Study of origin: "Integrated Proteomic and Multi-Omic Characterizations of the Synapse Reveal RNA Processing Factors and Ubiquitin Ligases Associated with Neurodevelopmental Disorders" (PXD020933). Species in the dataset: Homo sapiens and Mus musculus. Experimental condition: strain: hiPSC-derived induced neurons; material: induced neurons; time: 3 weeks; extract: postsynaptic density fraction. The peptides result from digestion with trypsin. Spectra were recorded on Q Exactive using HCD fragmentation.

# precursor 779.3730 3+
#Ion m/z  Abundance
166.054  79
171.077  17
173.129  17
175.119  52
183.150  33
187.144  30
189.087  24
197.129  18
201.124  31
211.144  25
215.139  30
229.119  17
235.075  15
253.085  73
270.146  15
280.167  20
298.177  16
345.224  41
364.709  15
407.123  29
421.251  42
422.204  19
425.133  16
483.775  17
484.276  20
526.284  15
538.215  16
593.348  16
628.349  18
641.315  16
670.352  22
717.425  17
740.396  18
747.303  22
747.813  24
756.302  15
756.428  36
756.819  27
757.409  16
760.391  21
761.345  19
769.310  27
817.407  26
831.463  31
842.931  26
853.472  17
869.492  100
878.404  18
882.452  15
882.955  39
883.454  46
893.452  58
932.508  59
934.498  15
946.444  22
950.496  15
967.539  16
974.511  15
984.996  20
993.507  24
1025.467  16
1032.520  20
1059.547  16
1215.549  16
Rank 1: HKVDLYLPLSLDDSDSLGDSM[Oxidation] (0.90)
Theoretical neutral mass: 2335.0890 Da | Precursor mass error: +3.5 ppm | Intensity explained: 28% | Backbone bonds with an ion: 8 of 20 | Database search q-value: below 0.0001 | Protein: Neuronal migration protein doublecortin (Dcx, O88809) | Location: 346-366 | Species: Mus musculus | Neutral mass: 2335.097 Da | Order not fixed by the main ion series: H1-L5, Y6-L7, L9-S16
Peak annotations: 166.054 (y1+) | 189.087 (y2-CH4SO+) | 235.075 (y2-H2O+) | 253.085 (y2+) | 280.167 (internal PLS-H2O) | 298.177 (internal PLS) | 407.123 (y4-H2O+) | 425.133 (y4+) | 483.775 (b8++) | 484.276 (b8++ 13C) | 538.215 (y5+) | 593.348 (b5+) | 641.315 (internal PLSLDD) | 869.492 (b7+) | 984.996 (b18++)